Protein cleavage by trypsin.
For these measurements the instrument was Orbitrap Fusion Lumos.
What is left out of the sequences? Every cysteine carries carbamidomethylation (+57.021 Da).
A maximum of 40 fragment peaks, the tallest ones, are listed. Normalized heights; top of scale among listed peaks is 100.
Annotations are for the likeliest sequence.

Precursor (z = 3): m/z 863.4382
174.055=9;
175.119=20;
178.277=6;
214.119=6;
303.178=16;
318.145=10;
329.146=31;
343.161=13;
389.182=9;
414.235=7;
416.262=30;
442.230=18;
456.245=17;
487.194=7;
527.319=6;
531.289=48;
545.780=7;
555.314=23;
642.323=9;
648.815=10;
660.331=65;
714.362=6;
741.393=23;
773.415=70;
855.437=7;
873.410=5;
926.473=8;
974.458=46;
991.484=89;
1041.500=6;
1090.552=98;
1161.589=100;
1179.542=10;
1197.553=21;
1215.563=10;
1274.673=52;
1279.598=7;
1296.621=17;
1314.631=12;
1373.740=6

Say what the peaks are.
175.119 = y1, 214.119 = b2, 303.178 = y2, 318.145 = int VW[Dioxidation], 329.146 = b3, 343.161 = int NDL, 389.182 = int AVW[Dioxidation], 414.235 = a4, 416.262 = y3, 442.230 = b4, 456.245 = int NDLL, 487.194 = int WNAD, 527.319 = a5, 531.289 = y4, 545.780 = y8^2+, 555.314 = b5, 642.323 = y5-H2O, 660.331 = y5, 741.393 = b6, 773.415 = y6, 855.437 = b7, 926.473 = b8, 974.458 = y7-NH3, 991.484 = y7, 1041.500 = b9, 1090.552 = y8, 1161.589 = y9, 1197.553 = b11-H2O, 1215.563 = b11, 1274.673 = y10, 1296.621 = b12-H2O, 1314.631 = b12, 1373.740 = y11

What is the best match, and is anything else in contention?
{"VNDLLWNADSSVLAVW[Dioxidation]LEDLQR": "90%"}

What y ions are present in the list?
y1, y2, y3, y4, y5, y6, y7, y8, y9, y10 and y11.

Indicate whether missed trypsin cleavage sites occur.
None were missed.